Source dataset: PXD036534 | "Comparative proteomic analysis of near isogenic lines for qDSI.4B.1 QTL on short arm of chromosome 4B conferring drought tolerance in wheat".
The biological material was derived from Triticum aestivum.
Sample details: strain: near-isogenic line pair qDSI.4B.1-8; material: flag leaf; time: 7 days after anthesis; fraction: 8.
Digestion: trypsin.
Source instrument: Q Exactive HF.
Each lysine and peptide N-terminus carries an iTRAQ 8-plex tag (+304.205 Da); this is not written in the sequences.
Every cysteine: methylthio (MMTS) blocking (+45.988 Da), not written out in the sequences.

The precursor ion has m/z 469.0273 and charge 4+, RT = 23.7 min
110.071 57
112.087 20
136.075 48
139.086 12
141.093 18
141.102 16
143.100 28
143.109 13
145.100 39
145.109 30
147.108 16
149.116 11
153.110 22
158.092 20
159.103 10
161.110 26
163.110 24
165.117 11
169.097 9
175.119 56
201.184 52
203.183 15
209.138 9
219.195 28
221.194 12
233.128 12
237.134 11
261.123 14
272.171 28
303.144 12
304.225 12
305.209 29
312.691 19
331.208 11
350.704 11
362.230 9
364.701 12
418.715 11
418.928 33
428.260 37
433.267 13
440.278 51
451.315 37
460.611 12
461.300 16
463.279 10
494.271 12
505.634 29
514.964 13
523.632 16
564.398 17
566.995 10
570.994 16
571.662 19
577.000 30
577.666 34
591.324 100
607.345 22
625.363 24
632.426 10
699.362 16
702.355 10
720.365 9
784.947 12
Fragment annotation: 112.09 Imm-R-NH3, 136.08 Imm-Y, 158.09 y1-NH3, 175.12 y1, 305.21 tag ion, 312.69 b2^2, 331.21 y3, 428.26 b5^3, 440.28 a1, 460.61 b6^3, 494.27 y4, 514.96 b7^3, 567.00 b9^3, 591.32 y5, 607.35 b2-NH3, 625.36 y8^2, 702.36 y6-H2O, 720.37 y6
Interpretation: YRPKEPYVGR, probability 99%
Chemical formula: C72[13C]14H137N23[15N]2O21 | Theoretical neutral mass: 1872.0831 Da | Mass error: -1.6 ppm | Bond coverage: 6 of 9 | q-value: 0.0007 | Measured neutral mass: 1872.080 Da | Order taken from the database: Y1-R2, P3-K4, V8-G9